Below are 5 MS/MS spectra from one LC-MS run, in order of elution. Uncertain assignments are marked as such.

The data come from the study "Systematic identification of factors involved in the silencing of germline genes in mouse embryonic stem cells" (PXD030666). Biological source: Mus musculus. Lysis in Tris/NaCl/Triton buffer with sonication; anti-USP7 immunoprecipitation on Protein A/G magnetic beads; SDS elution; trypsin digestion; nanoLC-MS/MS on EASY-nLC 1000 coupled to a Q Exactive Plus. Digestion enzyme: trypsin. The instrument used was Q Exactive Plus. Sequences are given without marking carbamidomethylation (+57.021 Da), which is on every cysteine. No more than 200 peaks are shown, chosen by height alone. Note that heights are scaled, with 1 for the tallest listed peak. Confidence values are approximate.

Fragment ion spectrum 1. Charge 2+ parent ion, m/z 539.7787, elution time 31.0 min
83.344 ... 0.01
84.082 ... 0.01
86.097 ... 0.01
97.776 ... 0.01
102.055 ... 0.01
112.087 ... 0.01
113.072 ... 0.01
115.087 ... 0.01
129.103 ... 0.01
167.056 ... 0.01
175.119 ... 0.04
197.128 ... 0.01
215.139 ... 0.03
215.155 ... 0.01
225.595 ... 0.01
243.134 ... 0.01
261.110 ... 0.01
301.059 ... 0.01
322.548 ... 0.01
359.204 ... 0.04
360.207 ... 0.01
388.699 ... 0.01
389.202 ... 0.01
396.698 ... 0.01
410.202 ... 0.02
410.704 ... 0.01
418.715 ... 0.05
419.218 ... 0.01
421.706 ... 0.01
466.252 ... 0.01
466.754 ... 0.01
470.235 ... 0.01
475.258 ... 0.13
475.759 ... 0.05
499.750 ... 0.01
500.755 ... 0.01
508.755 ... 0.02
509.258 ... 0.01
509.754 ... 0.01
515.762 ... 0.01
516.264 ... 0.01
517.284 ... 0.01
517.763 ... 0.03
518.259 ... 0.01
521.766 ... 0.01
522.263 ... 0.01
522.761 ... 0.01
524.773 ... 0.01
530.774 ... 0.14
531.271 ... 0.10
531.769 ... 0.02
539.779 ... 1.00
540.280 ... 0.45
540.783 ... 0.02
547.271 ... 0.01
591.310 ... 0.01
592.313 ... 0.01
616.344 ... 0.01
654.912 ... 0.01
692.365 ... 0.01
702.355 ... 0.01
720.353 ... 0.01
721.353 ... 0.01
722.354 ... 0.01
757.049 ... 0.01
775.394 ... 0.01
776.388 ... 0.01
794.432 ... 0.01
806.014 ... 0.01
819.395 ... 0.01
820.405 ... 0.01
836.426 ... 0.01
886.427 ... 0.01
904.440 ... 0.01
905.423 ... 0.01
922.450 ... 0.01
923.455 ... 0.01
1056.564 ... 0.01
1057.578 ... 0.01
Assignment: unidentified

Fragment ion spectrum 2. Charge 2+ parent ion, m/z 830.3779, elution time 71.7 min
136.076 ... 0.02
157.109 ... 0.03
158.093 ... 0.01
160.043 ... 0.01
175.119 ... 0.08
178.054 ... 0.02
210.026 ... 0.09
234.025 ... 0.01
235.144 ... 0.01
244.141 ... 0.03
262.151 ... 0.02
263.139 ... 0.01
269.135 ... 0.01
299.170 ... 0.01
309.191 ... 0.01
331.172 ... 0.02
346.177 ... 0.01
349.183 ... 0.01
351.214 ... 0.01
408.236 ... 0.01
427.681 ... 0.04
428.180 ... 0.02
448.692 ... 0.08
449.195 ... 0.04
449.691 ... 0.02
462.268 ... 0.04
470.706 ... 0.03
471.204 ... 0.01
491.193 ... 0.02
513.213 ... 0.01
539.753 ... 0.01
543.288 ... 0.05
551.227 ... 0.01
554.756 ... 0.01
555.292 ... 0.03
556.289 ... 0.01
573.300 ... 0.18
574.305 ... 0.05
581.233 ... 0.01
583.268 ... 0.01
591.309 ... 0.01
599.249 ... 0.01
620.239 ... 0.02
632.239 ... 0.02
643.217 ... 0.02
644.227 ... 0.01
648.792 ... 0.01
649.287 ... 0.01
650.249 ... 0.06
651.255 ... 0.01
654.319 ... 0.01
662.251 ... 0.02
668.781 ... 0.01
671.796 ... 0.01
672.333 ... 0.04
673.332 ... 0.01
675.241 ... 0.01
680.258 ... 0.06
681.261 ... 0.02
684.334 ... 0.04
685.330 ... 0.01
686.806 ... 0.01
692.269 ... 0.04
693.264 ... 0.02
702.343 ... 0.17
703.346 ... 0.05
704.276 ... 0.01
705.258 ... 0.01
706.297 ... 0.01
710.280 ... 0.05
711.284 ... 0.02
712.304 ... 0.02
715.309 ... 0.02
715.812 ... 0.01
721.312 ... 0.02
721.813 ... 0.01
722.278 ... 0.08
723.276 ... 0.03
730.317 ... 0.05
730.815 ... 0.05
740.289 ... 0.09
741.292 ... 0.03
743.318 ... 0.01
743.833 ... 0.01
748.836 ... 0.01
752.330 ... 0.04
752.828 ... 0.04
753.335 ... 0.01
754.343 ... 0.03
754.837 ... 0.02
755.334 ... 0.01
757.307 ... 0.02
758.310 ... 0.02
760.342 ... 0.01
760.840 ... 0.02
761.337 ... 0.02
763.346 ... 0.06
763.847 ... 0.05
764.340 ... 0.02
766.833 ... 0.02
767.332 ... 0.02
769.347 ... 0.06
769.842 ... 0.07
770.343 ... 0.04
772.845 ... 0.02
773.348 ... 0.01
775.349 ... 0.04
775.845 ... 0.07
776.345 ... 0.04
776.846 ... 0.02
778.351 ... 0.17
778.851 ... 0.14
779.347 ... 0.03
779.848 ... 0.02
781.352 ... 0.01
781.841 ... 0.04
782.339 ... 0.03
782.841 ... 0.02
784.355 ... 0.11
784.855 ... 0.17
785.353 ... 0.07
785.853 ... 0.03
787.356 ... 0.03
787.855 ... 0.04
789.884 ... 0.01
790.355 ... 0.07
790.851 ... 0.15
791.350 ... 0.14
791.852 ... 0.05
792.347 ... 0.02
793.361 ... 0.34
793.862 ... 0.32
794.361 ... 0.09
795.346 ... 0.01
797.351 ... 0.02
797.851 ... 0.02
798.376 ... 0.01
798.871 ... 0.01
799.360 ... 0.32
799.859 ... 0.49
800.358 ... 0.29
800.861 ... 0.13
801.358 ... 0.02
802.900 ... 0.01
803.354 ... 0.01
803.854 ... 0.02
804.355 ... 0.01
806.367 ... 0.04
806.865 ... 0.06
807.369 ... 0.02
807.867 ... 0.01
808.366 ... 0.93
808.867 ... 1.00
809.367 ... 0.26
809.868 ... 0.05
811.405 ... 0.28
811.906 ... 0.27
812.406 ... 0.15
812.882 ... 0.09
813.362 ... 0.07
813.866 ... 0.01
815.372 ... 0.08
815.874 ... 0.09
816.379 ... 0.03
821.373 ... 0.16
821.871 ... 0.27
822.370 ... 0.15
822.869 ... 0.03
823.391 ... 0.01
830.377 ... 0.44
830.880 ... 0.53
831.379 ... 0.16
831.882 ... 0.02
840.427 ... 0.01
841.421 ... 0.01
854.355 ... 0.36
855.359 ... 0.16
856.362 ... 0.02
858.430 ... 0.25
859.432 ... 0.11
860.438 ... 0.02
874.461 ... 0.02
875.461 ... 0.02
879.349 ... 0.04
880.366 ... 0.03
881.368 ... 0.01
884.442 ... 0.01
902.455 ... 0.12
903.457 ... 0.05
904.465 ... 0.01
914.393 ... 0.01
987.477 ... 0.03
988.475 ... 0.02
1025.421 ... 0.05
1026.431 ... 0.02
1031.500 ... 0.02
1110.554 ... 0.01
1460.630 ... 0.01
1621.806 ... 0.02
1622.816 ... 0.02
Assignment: VYTMGPPREELSSR and a calcium ion in place of two protons (+37.947 Da), position not fixed by the fragments (confidence 0.40)
Peak identities: {"136.076": "Imm-Y", "157.109": "y1-H2O", "158.093": "y1-NH3", "175.119": "y1", "235.144": "a2", "244.141": "y2-H2O", "262.151": "y2", "263.139": "b2", "331.172": "y3-H2O", "346.177": "b3-H2O", "349.183": "y3", "462.268": "y4", "554.756": "y9++", "583.268": "y10++", "648.792": "y11++", "740.289": "y6-H2O", "741.292": "y6-H2O M+1", "743.318": "b13++", "821.373": "p-H2O++", "821.871": "p-NH3++", "822.370": "p-NH3++ M+1", "822.869": "p-NH3++ M+2", "830.377": "p++", "830.880": "p++ M+1", "831.379": "p++ M+2", "831.882": "p++ M+3", "874.461": "a8", "875.461": "a8 M+1", "884.442": "b8-H2O", "902.455": "b8", "903.457": "b8 M+1", "904.465": "b8 M+2", "914.393": "y7", "1031.500": "b9"}

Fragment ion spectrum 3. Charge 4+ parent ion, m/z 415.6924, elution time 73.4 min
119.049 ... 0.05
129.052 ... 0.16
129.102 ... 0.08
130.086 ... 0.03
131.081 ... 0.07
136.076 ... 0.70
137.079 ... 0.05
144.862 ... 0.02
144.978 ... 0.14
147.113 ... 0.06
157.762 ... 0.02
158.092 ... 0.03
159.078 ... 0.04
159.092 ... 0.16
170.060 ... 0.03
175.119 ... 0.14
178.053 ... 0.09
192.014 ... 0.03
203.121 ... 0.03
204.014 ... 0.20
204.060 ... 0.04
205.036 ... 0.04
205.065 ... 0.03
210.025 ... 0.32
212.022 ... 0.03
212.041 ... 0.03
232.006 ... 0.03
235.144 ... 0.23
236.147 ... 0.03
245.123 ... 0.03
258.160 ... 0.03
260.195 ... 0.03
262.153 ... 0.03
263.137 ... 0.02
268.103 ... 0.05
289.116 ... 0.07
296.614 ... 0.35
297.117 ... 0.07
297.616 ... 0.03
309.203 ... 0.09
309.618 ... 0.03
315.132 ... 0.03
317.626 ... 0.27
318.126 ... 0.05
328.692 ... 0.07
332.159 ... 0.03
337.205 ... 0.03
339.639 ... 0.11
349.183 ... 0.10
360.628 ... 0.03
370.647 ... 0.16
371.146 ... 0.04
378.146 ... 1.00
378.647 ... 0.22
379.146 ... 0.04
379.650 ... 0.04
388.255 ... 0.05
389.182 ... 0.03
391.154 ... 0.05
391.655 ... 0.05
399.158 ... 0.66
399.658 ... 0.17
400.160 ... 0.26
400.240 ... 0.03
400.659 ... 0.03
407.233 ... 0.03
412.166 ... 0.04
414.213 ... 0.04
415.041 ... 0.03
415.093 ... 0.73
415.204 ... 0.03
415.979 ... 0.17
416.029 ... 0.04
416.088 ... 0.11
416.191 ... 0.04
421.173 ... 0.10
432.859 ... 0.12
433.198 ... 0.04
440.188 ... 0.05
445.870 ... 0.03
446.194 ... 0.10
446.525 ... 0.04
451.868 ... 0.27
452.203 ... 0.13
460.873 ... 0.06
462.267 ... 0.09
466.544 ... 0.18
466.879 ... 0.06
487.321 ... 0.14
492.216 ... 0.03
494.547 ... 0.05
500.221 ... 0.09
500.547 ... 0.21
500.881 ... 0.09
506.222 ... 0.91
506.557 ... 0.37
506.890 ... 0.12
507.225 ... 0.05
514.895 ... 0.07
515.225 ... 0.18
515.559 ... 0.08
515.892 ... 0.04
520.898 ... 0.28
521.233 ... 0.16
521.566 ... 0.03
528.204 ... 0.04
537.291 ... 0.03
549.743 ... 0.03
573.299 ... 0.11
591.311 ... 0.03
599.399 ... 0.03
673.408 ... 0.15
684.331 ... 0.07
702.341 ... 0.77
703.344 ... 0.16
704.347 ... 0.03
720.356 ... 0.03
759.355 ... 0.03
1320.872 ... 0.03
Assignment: VYTMGPPREELSSR + a calcium ion in place of two protons (+37.947 Da) (site open) (confidence 0.90)
Peak identities: {"136.076": "Imm-Y", "137.079": "Imm-Y M+1", "158.092": "y1-NH3", "175.119": "y1", "235.144": "a2", "236.147": "a2 M+1", "245.123": "y2-NH3", "262.153": "y2", "263.137": "b2", "315.132": "y5++", "332.159": "y3-NH3", "349.183": "y3", "370.647": "y6-H2O++", "371.146": "y6-H2O++ M+1", "389.182": "y10+++", "432.859": "y11+++", "433.198": "y11+++ M+1", "462.267": "y4", "466.544": "y12+++", "466.879": "y12+++ M+1", "520.898": "y13+++", "521.233": "y13+++ M+1", "521.566": "y13+++ M+2"}

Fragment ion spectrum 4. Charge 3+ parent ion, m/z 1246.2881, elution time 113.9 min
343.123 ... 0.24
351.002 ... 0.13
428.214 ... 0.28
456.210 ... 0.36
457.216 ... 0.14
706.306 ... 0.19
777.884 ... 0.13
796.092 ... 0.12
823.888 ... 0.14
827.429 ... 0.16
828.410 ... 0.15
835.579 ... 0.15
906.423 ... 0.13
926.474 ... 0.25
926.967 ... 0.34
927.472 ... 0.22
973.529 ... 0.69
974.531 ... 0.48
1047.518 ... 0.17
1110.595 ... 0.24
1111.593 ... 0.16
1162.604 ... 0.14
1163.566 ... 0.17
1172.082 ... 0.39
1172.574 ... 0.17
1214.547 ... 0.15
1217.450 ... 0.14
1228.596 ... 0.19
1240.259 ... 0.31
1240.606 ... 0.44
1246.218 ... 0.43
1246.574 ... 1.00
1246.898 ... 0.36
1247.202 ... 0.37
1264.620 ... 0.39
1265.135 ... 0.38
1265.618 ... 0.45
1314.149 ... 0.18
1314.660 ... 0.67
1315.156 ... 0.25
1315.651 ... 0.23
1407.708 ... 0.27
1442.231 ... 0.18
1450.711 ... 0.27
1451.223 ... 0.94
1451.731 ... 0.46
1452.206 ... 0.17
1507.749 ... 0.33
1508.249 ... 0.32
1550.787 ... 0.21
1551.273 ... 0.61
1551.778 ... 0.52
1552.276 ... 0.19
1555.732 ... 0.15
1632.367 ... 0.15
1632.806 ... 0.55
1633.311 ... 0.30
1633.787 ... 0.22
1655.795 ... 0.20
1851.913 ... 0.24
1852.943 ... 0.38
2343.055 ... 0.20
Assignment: QSSGLYSLSSVVSVTSSSQ(+0.98)PVTCNVAHPATNTKVDK (confidence 0.35); alternatively QSSGLYSLSSVVSVTSSSQPVTCN(+0.98)VAHPATNTKVDK (confidence 0.30)
Peak identities under the best match: {"343.123": "b4-NH3", "456.210": "b5-NH3", "457.216": "b5-NH3 M+1", "706.306": "b7-NH3", "777.884": "y14++", "828.410": "y15++", "906.423": "b9-NH3", "926.474": "y17++", "973.529": "y9", "974.531": "y9 M+1", "1110.595": "y10", "1111.593": "y10 M+1", "1163.566": "y22-NH3++", "1172.082": "y22++", "1172.574": "y22++ M+1", "1240.259": "p-H2O+++", "1314.660": "y25++", "1315.156": "y25++ M+1", "1315.651": "y25++ M+2", "1407.708": "y27++", "1442.231": "y28-H2O++", "1451.223": "y28++", "1451.731": "y28++ M+1", "1507.749": "y29++", "1508.249": "y29++ M+1", "1551.273": "y30++", "1551.778": "y30++ M+1", "1552.276": "y30++ M+2", "1632.806": "y31++", "1633.311": "y31++ M+1", "1655.795": "y15", "1851.913": "y17", "2343.055": "b23"}

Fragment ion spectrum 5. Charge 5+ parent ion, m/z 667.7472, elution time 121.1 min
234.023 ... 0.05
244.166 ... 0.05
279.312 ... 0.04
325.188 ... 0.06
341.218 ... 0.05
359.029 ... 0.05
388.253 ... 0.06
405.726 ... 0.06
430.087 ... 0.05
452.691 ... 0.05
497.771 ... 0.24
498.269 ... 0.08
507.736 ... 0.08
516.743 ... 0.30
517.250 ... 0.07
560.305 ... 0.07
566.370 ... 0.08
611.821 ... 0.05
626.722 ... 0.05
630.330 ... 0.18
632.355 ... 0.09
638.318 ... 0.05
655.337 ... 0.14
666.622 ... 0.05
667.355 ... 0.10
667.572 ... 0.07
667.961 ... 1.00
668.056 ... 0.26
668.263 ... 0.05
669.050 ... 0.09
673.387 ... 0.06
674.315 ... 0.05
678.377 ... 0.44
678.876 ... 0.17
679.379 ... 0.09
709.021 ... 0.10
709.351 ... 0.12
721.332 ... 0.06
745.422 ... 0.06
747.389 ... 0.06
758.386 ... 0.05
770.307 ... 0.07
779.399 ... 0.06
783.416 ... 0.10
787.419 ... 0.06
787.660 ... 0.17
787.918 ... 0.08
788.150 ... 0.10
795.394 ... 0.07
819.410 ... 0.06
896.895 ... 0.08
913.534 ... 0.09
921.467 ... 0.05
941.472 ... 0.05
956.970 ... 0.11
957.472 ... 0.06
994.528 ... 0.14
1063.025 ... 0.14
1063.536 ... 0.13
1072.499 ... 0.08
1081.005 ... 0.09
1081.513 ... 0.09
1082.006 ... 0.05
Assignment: TSPQVLGHILKPGTTESGALSLDPSHIGDLQK with a potassium ion in place of a proton (+37.956 Da); the site is not settled (confidence 0.40)
Peak identities: {"341.218": "int. QVL", "388.253": "y3", "405.726": "y7++", "497.771": "y9++", "498.269": "y9++ M+1", "560.305": "y5", "611.821": "y11++", "638.318": "b19+++", "655.337": "y12++", "673.387": "y6", "747.389": "y14++", "819.410": "y16++", "921.467": "b18++", "941.472": "y27+++", "956.970": "b19++", "957.472": "b19++ M+1", "994.528": "y9", "1072.499": "y21-NH3++", "1081.005": "y21++", "1081.513": "y21++ M+1", "1082.006": "y21++ M+2"}